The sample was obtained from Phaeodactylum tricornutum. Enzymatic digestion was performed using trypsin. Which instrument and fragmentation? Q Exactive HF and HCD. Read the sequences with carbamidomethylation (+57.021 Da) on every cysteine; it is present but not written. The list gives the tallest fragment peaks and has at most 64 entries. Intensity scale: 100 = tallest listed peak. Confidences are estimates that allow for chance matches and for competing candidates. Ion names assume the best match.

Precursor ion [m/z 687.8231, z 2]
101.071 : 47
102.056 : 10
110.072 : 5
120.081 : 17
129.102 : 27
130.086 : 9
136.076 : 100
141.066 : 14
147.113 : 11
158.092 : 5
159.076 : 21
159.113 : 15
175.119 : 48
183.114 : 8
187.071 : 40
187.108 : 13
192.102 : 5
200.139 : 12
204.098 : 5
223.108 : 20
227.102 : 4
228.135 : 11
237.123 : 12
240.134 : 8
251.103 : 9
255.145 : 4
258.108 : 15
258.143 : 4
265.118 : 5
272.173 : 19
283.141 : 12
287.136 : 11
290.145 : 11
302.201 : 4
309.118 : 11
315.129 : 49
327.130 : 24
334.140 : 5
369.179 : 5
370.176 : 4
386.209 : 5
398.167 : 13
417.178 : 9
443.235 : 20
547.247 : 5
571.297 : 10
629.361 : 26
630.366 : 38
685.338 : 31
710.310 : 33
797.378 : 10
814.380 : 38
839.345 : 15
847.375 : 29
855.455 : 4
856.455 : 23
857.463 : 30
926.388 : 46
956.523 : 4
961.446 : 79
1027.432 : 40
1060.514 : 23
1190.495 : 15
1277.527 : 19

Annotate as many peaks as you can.
- 175.119: y1 +R
- 272.173: y2 +P
- 386.209: y4 +GG
- 443.235: y5 +G
- 571.297: y6 +Q
- 685.338: y7 +N
- 814.380: y8 +E
- 961.446: y9 +F
- 1060.514: y10 +V
- 187.071: b2 +GE
- 315.129: b3 +Q
- 158.092: y1-NH3
- 255.145: y2-NH3
- 159.076: a2
- 287.136: a3
- 101.071: imm. Q
- 102.056: imm. E
- 120.081: imm. F

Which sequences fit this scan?
GEQVFENQGGGPR
Estimated probability: 0.99
Competing matches: none

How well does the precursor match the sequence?
Referenced to the computed m/z of 687.8235, the error is -0.5 ppm.

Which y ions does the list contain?
y1, y2, y4, y5, y6, y7, y8, y9 and y10.

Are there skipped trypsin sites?
There are none.

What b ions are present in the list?
b2 and b3.